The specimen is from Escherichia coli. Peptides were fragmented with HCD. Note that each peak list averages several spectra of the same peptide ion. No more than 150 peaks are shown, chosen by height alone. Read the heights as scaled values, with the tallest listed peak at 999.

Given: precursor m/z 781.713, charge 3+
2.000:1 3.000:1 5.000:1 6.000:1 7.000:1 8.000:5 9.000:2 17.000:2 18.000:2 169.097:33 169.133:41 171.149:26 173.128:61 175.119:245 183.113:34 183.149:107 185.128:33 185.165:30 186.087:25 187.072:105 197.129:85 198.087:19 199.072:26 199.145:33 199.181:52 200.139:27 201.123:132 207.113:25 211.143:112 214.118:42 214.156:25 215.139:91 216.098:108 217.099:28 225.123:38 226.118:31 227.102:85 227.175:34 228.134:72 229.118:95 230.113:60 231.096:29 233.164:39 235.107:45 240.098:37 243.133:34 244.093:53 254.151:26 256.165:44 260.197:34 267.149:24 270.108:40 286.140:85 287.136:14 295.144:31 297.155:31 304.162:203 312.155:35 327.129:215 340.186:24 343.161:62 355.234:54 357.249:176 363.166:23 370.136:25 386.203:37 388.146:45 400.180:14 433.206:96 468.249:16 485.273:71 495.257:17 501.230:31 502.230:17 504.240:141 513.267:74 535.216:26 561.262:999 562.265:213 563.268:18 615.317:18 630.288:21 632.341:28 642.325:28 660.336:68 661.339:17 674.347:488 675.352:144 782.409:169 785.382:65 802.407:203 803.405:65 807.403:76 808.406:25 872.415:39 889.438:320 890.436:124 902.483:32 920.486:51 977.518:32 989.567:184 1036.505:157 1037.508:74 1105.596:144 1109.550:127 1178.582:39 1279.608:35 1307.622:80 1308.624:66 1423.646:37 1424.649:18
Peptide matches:
1) AGVDGLFFLGSGGEFSQLGAEER (confidence 0.99)
PTMs: none | Elemental formula: C104H155N27O35 | Calculated mass: 2342.1179 Da | Share of listed intensity explained: 63% | Bonds covered: 18 of 22 | Order not fixed by the main ion series: A1-V3, S11-G13
Annotated peaks: 175.119 -> y1+, 187.072 -> int GE, 198.087 -> int SQ-H2O, 200.139 -> a3+, 207.113 -> int FS-CO, 216.098 -> int SQ, 217.099 -> int FS-H2O, 228.134 -> b3+, 235.107 -> int FS, 244.093 -> int GGE, 267.149 -> int FF-CO, 286.140 -> int DGL, 287.136 -> y2-NH3+, 295.144 -> int FF, 304.162 -> y2+, 343.161 -> b4+, 363.166 -> int FSQ, 386.203 -> int SQLG, 400.180 -> b5+, 433.206 -> y3+, 485.273 -> a6+, 495.257 -> b6-H2O+, 504.240 -> y4+, 513.267 -> b6+, 561.262 -> y5+, 562.265 -> y5+ isotope, 563.268 -> y5+ 2nd isotope, 632.341 -> a7+, 642.325 -> b7-H2O+, 660.336 -> b7+, 661.339 -> b7+ isotope, 674.347 -> y6+, 675.352 -> y6+ isotope, 785.382 -> y7-NH3+, 802.407 -> y7+, 803.405 -> y7+ isotope, 807.403 -> b8+, 808.406 -> b8+ isotope, 872.415 -> y8-NH3+, 889.438 -> y8+, 890.436 -> y8+ isotope, 902.483 -> b9-H2O+, 920.486 -> b9+, 977.518 -> b10+, 1036.505 -> y9+, 1037.508 -> y9+ isotope, 1178.582 -> b13+, 1307.622 -> b14+, 1308.624 -> b14+ isotope, 1423.646 -> y14+, 1424.649 -> y14+ isotope